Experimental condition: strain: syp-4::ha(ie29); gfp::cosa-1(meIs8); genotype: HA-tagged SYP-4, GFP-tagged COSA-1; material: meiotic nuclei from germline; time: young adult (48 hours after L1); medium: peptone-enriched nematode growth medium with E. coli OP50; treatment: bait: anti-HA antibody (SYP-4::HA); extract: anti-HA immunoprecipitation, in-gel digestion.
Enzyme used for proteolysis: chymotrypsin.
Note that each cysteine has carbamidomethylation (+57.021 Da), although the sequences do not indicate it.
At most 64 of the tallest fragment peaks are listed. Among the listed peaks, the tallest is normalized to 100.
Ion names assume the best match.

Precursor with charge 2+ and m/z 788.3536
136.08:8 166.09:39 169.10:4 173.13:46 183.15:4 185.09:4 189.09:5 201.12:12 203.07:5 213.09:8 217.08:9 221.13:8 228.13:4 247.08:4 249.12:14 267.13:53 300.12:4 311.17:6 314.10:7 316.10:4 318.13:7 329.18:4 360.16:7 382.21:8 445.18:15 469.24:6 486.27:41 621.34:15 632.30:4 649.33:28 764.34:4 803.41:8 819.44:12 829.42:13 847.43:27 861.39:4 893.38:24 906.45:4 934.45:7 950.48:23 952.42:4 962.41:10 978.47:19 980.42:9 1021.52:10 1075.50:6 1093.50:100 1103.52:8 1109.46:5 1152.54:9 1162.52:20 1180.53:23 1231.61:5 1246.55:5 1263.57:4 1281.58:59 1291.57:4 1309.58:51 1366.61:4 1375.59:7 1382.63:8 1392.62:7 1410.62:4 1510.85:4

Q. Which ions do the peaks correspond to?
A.
* 166.09 = y1 +F
* 267.13 = y2 +T
* 1246.55 = y10
* 1375.59 = y11 +E
* 201.12 = b2 +SI
* 486.27 = b4 +ER
* 649.33 = b5 +Y
* 847.43 = b7 +PT
* 978.47 = b8 +M
* 1093.50 = b9 +D
* 1180.53 = b10 +S
* 1309.58 = b11 +E
* 1410.62 = b12 +T
* 249.12 = y2-H2O
* 469.24 = b4-NH3
* 632.30 = b5-NH3
* 829.42 = b7-H2O
* 1162.52 = b10-H2O
* 1291.57 = b11-H2O
* 1392.62 = b12-H2O
* 173.13 = a2
* 621.34 = a5
* 819.44 = a7
* 950.48 = a8
* 1152.54 = a10
* 1281.58 = a11
* 1382.63 = a12
* 189.09 = internal SE-CO
* 203.07 = internal DS
* 217.08 = internal SE
* 247.08 = internal MD
* 300.12 = internal SET-H2O
* 318.13 = internal SET
* 445.18 = internal PTMD
* 136.08 = imm Y

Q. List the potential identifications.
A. SIERYPTMDSETF, 99%

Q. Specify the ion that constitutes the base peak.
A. The ion observed at m/z 1093.50 is b9. It represents the first 9 residues (SIERYPTMD), charge 1+.

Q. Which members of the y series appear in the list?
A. y1, y2, y10 and y11.